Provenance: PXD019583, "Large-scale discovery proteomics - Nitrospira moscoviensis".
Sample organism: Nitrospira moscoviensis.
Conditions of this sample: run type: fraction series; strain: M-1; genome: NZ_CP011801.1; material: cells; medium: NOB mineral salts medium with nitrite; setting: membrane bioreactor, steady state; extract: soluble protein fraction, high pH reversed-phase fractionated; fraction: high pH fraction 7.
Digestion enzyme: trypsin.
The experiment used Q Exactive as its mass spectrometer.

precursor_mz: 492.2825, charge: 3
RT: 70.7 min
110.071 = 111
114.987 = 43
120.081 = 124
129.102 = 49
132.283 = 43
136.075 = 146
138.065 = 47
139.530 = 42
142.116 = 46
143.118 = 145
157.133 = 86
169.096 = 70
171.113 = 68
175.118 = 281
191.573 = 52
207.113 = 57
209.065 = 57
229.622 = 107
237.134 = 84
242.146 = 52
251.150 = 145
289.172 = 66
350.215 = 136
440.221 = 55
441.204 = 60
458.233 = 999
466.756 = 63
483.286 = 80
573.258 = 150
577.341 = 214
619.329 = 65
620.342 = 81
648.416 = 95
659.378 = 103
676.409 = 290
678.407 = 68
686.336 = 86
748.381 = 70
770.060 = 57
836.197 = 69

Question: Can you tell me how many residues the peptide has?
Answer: Its length is 13 residues.

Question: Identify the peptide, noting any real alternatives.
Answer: LHVLNVLLDPADR - 99%

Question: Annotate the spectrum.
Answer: 175.118: y1 | 458.233: y4 | 229.622: y4++ | 573.258: y5 | 686.336: y6 | 251.150: b2 | 350.215: b3 | 577.341: b5 | 289.172: b5++ | 676.409: b6 | 440.221: y4-H2O | 441.204: y4-NH3 | 659.378: b6-NH3 | 648.416: a6 | 169.096: internal-PA | 237.134: internal-HV | 110.071: imm H

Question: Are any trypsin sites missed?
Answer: The peptide contains none.